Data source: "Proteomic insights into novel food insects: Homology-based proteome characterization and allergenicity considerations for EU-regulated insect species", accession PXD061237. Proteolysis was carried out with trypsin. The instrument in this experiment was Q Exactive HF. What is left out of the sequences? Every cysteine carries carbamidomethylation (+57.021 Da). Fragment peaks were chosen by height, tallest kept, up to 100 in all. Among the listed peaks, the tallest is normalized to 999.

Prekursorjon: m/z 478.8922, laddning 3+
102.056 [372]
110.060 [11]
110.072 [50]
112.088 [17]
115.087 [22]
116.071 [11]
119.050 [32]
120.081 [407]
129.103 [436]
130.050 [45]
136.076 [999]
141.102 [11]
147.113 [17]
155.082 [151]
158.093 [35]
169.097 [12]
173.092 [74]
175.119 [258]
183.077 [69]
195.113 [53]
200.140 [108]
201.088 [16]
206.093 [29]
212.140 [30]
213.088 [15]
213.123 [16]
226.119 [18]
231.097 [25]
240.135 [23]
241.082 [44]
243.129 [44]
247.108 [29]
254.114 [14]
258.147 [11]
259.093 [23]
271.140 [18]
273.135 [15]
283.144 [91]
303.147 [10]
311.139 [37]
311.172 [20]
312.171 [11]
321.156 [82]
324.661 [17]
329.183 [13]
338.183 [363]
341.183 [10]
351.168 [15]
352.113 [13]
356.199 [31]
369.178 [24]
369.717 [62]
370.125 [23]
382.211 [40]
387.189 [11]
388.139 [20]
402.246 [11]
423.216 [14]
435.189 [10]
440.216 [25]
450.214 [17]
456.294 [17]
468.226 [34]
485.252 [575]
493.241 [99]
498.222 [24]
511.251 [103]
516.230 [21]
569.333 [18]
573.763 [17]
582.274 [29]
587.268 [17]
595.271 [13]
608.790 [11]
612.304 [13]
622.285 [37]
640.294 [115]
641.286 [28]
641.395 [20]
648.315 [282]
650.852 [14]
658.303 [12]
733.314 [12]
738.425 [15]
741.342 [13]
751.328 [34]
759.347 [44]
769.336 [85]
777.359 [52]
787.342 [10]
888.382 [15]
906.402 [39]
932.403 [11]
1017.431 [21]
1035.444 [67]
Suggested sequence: EAAKEEEYFYR, 99%
Modified residues: none
Elemental formula: C65H91N15O22
Precursor error: +5.9 ppm
Share of listed intensity explained: 75%
Cleavages seen: 9 of 10
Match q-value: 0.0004
Neutral mass: 1433.655 Da
Order taken from the database: E1-A2
Fragment annotation:
ion	m/z
a1	102.06
R-NH3 immonium	112.09
F immonium	120.08
Y immonium	136.08
y1-NH3	158.09
a2	173.09
y1	175.12
b2-H2O	183.08
int. AK	200.14
b2	201.09
int. EE-CO	231.10
int. KE-H2O	240.14
int. EE-H2O	241.08
y3++	243.13
b3-H2O	254.11
int. KE	258.15
int. EE	259.09
int. YF-CO	283.14
int. YF	311.14
int. AKE-H2O	311.17
y2-NH3	321.16
y4++	324.66
int. AKE	329.18
y2	338.18
int. KEE-H2O	369.18
int. EEE-H2O	370.13
b4-H2O	382.21
int. KEE	387.19
int. EEE	388.14
y3-NH3	468.23
y3	485.25
b5-H2O	511.25
int. KEEE	516.23
y8-NH3++	573.76
y8++	582.27
y9-H2O++	608.79
b6-H2O	640.29
y4	648.32
b6	658.30
y5-H2O	759.35
b7-H2O	769.34
y5	777.36
b7	787.34
y6-H2O	888.38
y6	906.40
b8-H2O	932.40
y7-H2O	1017.43
y7	1035.44